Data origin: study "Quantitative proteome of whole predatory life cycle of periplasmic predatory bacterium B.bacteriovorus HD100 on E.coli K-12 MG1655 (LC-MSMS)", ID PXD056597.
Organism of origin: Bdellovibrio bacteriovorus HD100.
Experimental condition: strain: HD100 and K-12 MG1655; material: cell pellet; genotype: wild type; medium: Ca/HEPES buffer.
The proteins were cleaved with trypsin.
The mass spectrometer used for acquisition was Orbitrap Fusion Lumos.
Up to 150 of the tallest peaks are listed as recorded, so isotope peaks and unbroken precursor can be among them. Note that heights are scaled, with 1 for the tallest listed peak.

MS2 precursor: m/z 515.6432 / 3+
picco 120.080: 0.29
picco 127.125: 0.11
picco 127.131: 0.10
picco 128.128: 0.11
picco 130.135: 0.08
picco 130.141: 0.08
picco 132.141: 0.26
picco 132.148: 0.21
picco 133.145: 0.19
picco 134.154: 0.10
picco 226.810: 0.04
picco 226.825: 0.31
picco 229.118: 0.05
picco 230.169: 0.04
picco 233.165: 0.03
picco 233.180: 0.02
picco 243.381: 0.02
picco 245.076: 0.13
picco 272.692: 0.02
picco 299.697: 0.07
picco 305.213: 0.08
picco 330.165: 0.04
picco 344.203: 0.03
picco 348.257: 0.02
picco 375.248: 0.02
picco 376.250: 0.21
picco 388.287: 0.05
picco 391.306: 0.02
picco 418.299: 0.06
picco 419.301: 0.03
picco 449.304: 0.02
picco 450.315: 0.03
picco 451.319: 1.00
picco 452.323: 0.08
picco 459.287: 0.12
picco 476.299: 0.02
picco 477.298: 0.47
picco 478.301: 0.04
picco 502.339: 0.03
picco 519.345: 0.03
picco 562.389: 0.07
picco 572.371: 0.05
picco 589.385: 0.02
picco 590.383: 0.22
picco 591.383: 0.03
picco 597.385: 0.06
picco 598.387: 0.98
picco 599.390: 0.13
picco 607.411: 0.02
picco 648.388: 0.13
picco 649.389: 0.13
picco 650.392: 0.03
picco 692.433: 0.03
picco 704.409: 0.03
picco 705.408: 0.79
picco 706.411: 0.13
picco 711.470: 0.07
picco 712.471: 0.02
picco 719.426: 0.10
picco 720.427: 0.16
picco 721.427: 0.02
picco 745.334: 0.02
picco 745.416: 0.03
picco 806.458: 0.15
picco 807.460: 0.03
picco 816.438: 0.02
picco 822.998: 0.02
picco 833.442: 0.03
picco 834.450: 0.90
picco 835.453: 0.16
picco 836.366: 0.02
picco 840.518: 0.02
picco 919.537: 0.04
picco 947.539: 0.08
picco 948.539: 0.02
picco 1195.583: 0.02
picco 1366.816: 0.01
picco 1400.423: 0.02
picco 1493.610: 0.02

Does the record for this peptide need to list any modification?
Affirmative: a TMTpro tag on the N-terminus and a TMTpro tag on K8.

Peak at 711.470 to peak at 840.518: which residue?
It works out to 129.048, which fits glutamate (E) (residue mass 129.043).

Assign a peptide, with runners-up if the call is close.
(tmtpro)-ATIDELFK(tmtpro), confident

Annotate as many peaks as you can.
y1+ at 451.319 | y2+ at 598.387 | y2++ at 299.697 | y3+ at 711.470 | y4+ at 840.518 | b1+ at 376.250 | b2+ at 477.298 | b3+ at 590.383 | b4+ at 705.408 | b5+ at 834.450 | b6+ at 947.539 | b2-H2O+ at 459.287 | b3-H2O+ at 572.371 | b5-H2O+ at 816.438 | a1+ at 348.257 | a2+ at 449.304 | a3+ at 562.389 | a5+ at 806.458 | a6+ at 919.537 | internal-ID at 229.118 | internal-DE at 245.076 | internal-TID at 330.165 | imm F at 120.080 | tag ion at 305.213 | tag reporter at 127.125 | tag reporter at 127.131 | tag reporter at 128.128 | tag reporter at 130.135 | tag reporter at 130.141 | tag reporter at 132.141 | tag reporter at 132.148 | tag reporter at 133.145 | tag reporter at 134.154 | y1+ isotope at 452.323 | b2+ isotope at 478.301 | b3+ isotope at 591.383 | y2+ isotope at 599.390 | b4+ isotope at 706.411 | y3+ isotope at 712.471 | a5+ isotope at 807.460 | b5+ isotope at 835.453 | b6+ isotope at 948.539

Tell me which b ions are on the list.
b1, b2, b3, b4, b5 and b6.

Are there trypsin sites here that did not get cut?
There are none.